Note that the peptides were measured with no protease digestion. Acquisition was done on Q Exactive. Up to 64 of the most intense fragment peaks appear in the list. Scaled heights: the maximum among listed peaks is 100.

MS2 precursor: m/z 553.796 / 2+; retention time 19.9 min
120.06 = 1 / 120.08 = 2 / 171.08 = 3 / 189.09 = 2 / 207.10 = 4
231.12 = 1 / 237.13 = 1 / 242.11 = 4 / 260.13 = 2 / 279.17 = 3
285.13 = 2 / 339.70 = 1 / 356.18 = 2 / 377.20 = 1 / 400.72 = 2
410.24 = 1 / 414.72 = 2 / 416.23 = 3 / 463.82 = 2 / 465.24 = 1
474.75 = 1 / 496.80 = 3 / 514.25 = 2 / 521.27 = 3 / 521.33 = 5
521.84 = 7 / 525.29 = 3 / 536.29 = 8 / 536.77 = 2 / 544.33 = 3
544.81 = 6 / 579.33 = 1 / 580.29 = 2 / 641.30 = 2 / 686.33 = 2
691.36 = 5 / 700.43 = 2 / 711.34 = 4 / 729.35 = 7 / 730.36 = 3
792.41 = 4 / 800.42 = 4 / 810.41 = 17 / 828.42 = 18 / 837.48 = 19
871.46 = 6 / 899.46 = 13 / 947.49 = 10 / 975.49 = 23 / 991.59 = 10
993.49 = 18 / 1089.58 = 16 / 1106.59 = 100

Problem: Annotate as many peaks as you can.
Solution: imm F (120.08) | a3+ (242.11) | y2+ (279.17) | b7++ (414.72) | y3+ (416.23) | y8++ (525.29) | b6+ (691.36) | y5+ (700.43) | a7+ (800.42) | b7-H2O+ (810.41) | b7+ (828.42) | y6+ (837.48) | a8+ (947.49) | b8+ (975.49) | prec+ (1106.59)

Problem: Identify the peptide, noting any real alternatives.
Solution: GPDHRKHFL
Chance of being right: 0.99

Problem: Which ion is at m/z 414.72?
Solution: The signal at m/z 414.72 corresponds to b7++, namely the first 7 residues (GPDHRKH), charge 2+.

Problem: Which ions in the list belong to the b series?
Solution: b6, b7 and b8.

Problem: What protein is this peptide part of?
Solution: Protein SON (SON, P18583), residues 2397 to 2405.